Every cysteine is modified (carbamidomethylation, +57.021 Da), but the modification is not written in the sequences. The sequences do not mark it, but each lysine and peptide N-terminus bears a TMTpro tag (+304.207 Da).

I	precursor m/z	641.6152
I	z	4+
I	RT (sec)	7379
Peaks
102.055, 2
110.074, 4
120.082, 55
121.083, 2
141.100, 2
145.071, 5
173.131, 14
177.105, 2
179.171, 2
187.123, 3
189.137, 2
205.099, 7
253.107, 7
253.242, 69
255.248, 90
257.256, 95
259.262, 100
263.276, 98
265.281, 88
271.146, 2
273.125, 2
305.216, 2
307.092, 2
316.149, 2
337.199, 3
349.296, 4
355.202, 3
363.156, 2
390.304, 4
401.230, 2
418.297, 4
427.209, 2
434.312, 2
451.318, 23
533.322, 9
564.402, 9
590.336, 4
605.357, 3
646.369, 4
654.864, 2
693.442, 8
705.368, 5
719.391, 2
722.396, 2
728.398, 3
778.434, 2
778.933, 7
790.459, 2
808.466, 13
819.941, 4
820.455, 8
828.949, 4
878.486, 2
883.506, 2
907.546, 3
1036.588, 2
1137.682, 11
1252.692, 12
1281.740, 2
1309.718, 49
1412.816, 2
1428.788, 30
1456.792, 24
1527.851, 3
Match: IDGDKDGFVTVDELK 99%
Modifications: only the fixed ones; Chemical formula: C96[13C]21H190N20[15N]6O36; Precursor error: -1.8 ppm; Matched intensity: 31%; Backbone bonds with an ion: 14 of 14; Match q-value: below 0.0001
Peaks accounted for: 102.055 immonium E; 120.082 immonium F; 316.149 internal-TVD; 390.304 a1; 418.297 b1; 451.318 y1; 533.322 b2; 564.402 y2; 590.336 b3; 605.357 internal-GDK; 646.369 b7-18^2; 693.442 y3; 705.368 b4; 778.434 b9^2; 790.459 y4-18; 808.466 y4; 819.941 b10-18^2; 820.455 b10-17^2; 828.949 b10^2; 878.486 b11^2; 907.546 y5; 1137.682 b5; 1252.692 b6; 1309.718 b7; 1428.788 a8; 1456.792 b8

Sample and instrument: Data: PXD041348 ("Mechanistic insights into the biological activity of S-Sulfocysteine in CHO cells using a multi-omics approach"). Sample source (organism): Cricetulus griseus. The sample: run type: fraction series; strain: CHO-K1 GS; material: cells; extract: tryptic peptides, high pH reversed-phase fraction; fraction: fraction 3. Digestion protease: trypsin. Data were collected on timsTOF Pro.